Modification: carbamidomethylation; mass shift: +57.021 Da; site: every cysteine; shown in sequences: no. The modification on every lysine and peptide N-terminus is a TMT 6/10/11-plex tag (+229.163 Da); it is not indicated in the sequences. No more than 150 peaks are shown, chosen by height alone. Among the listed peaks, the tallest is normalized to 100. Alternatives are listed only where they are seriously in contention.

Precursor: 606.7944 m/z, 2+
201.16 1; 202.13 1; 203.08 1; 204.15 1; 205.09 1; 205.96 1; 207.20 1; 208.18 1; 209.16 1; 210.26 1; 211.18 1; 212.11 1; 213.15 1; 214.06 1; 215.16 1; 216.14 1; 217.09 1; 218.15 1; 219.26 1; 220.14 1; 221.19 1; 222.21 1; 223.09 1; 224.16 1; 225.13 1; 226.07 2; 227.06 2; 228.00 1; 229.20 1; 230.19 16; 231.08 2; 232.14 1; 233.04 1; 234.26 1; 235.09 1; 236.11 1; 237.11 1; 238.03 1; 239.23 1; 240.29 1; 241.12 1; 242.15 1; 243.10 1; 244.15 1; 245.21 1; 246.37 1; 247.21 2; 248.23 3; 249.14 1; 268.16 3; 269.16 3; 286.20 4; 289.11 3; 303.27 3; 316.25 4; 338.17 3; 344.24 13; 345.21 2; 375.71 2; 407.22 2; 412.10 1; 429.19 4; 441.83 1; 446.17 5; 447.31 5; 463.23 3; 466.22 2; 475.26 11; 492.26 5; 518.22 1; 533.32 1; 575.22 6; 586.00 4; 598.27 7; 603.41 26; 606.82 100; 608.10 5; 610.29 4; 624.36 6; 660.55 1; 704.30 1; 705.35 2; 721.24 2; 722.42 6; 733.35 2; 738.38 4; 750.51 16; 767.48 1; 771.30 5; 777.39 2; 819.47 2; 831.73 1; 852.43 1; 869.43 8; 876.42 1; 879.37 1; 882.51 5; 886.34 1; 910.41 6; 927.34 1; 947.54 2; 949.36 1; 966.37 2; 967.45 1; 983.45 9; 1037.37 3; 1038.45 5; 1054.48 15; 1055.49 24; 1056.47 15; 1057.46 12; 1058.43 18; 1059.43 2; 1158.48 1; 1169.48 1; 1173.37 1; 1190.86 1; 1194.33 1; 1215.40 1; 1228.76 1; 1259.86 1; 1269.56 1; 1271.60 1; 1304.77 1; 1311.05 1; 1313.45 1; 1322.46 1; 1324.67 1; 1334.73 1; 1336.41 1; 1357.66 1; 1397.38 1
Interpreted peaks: 303.27 = y2; 463.23 = y3; 610.29 = y4; 738.38 = y5; 869.43 = y6; 344.24 = b1; 475.26 = b2; 603.41 = b3; 750.51 = b4; 910.41 = b5; 1038.45 = b6; 286.20 = y2-NH3; 446.17 = y3-NH3; 721.24 = y5-NH3; 852.43 = y6-NH3; 733.35 = b4-NH3; 316.25 = a1; 447.31 = a2; 575.22 = a3; 722.42 = a4
Sequence: NMQFCQR
Reliability: very strong, 99%
Not ruled out: -
Modified residues: only the fixed ones; Elemental formula: C47[13C]4H82N15[15N]O14S2; Cleavages seen: 6 of 6

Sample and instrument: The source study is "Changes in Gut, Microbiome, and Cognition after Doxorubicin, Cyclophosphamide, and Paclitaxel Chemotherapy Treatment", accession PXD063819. The sample was obtained from Mus musculus. Protease used: trypsin. Instrument: Orbitrap Eclipse. MS2 resolution: low (0.5 m/z tolerance).